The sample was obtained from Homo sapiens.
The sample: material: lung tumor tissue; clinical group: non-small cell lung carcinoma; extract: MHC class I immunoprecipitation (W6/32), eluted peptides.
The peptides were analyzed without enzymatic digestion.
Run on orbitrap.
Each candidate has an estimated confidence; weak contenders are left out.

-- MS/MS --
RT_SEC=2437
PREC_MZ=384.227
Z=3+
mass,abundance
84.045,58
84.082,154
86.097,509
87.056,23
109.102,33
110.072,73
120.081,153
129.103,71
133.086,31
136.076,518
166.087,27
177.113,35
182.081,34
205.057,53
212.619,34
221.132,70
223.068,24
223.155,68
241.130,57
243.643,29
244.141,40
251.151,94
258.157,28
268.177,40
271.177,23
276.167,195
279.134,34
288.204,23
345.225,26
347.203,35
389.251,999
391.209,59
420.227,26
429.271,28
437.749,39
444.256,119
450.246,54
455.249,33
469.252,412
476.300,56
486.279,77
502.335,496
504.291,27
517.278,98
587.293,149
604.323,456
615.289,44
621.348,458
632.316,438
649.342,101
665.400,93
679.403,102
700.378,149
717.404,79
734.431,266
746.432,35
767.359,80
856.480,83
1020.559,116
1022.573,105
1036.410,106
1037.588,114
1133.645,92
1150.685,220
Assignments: 84.082 Imm-K-NH3; 86.097 Imm-L/I; 87.056 Imm-N; 136.076 Imm-Y; 243.643 b4^2; 244.141 internal RS; 258.157 internal TR; 268.177 b2-NH3; 271.177 y2-NH3; 288.204 y2; 389.251 y3; 469.252 b4-NH3; 486.279 b4; 502.335 y4; 621.348 a5; 632.316 b5-NH3; 649.342 b5; 665.400 y5; 1022.573 y8
Putative peptide: KRSNYITRL
Match confidence: 0.99
Chemical formula: C50H87N17O14
Explained intensity: 54%
Protein's organism: Homo sapiens
Measured neutral mass: 1149.659 Da
Order not fixed by the main ion series: R2-N4, R8-L9